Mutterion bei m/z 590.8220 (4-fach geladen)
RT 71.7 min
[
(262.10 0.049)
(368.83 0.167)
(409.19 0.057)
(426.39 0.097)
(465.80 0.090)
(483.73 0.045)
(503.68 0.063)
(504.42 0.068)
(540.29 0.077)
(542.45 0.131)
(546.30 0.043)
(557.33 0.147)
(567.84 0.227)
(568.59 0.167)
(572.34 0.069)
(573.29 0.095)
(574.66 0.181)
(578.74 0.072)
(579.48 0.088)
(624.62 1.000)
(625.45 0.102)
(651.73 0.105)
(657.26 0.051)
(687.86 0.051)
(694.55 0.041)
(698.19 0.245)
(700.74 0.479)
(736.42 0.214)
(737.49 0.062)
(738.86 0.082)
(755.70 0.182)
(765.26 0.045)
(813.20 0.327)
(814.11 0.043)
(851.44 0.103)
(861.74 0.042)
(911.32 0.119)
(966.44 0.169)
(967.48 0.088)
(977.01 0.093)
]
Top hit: AKRPLLVVGAELFDDPVMFDK - confident
Mods: none; Calculated mass: 2359.2610 Da; Cleavages seen: 11 of 20; Neutral mass: 2359.259 Da
Fragment assignments: y2 at 262.10, y3 at 409.19, y4 at 540.29, y6 at 736.42, y6(2+) at 368.83, y7 at 851.44, y7(2+) at 426.39, y8 at 966.44, y8(2+) at 483.73, y9(2+) at 557.33, b10(2+) at 503.68, b11(2+) at 567.84, b12(2+) at 624.62, b13(2+) at 698.19, b13(3+) at 465.80, b14(2+) at 755.70, b15(2+) at 813.20, b15(3+) at 542.45, b16(2+) at 861.74, b17(2+) at 911.32, b18(2+) at 977.01, b18(3+) at 651.73, b19(3+) at 700.74, b20(3+) at 738.86, y6+i at 737.49, y8+i at 967.48

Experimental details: Metaproteomics of a methanogenic limonene-degrading enrichment culture containing Methanosaeta and the Omnitrophica (OP3) epibiont Candidatus Velamenicoccus archaeovorus, to study its predatory metabolism. Two replicate cultures were split by differential centrifugation into three cell fractions (10kS cells, 100S aggregates, 100S cells), each separated by SDS-PAGE into 10 gel slices. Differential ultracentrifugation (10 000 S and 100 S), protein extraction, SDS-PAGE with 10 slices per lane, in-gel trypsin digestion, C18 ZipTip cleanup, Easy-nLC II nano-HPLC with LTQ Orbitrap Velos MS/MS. Experimental condition: run type: fraction series; organism: Methanosaeta and Candidatus Velamenicoccus archaeovorus (enrichment culture); material: cells; medium: methanogenic medium with limonene as carbon source; fraction: gel slice 10. The proteins underwent trypsin digestion. These are CID spectra acquired on LTQ Orbitrap Velos. MS2 resolution: low (0.5 m/z tolerance).